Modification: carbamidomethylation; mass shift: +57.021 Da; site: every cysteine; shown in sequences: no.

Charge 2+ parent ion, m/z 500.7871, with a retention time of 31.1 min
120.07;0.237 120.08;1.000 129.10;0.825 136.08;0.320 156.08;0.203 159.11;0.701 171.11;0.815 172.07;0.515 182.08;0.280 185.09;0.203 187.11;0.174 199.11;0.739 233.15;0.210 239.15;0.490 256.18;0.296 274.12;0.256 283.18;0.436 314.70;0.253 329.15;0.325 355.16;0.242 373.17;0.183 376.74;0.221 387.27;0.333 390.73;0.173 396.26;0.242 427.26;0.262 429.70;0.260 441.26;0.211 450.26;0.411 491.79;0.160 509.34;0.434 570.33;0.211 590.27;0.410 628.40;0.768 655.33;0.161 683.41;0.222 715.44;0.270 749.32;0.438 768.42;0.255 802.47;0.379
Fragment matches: 171.11 (a(2)) | 628.40 (y(6)) | 199.11 (b(2)) | 283.18 (internal-PGK) | 509.34 (internal-PGKLL) | 450.26 (y(9)++) | 802.47 (y(8)) | 715.44 (y(7)) | 768.42 (b(8)) | 314.70 (y(6)++) | 355.16 (b(4)-H2O) | 396.26 (internal-PGKL) | 120.07 (y(1)) | 441.26 (b(9)++) | 233.15 (y(2)) | 373.17 (b(4)) | 491.79 (precursor-H2O++)
Suggested sequence: TPSSPGKLLT (near certain, 99%)
PTMs: none
Mass error: -0.4 ppm
Intensity explained: 43%
Measured neutral mass: 999.560 Da
Peptide ends: one end was not made by the enzyme

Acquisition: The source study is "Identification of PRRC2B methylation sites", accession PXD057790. Sample: Homo sapiens. The sample: strain: HEK 293T; extract: chymotrypsin digest. Proteins were cut into peptides with chymotrypsin. Acquisition details: instrument Q Exactive, fragmentation HCD.